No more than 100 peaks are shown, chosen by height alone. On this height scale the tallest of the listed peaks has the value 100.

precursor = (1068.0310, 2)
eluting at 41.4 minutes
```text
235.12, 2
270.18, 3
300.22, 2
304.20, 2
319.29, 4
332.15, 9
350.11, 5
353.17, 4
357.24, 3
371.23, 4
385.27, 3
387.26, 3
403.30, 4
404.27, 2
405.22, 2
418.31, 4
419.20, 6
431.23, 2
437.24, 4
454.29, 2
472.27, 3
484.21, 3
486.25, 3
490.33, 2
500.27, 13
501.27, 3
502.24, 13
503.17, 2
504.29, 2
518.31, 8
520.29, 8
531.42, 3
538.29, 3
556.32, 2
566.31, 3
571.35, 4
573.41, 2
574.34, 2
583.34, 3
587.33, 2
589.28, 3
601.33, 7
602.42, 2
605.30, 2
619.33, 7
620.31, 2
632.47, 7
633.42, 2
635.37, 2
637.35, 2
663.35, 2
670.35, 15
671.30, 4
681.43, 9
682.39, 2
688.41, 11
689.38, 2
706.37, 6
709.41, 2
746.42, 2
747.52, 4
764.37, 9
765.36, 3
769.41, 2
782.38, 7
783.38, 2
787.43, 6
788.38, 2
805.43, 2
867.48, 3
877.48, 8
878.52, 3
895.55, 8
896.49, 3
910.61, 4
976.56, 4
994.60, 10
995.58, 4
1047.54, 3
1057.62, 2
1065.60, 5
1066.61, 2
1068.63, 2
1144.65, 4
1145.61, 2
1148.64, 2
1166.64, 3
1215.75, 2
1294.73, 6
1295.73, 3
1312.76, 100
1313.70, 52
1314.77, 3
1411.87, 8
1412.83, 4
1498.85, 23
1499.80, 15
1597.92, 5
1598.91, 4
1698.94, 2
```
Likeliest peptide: DSFSTVSVPASFYDTIVATK
Est. probability: 99%
Other contenders: -
Modifications: none; Formula: C97H147N21O33; Calculated mass: 2134.0470 Da; Mass error: +0.2 ppm; Explained intensity: 53%; Neutral mass: 2134.047 Da
Peaks accounted for:
y3: 319.29
b3-H2O: 332.15
b3: 350.11
y4: 418.31
b4-H2O: 419.20
b4: 437.24
b5-H2O: 520.29
y5: 531.42
b5: 538.29
b6-H2O: 619.33
b6-H2O+i: 620.31
y6: 632.47
y6+i: 633.42
b6: 637.35
b7-H2O: 706.37
y7: 747.52
b8-H2O: 805.43
y8: 910.61
y9: 1057.62
y10: 1144.65
y10+i: 1145.61
y11: 1215.75
y12-H2O: 1294.73
y12: 1312.76
y12+i: 1313.70
y13: 1411.87
y13+i: 1412.83
y14: 1498.85
y14+i: 1499.80
y15: 1597.92
y15+i: 1598.91

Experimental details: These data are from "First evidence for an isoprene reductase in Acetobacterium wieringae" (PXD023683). The sample: organism: enrichment culture (Acetobacterium wieringae and Comamonas sp.); material: cells; medium: H2/bicarbonate minimal medium; treatment: no isoprene; time: 10 days. Protein digestion was performed with trypsin. Instrument used: Orbitrap Fusion Lumos. Fragmentation used: HCD. The fragment scans are low resolution (about ±0.5 m/z).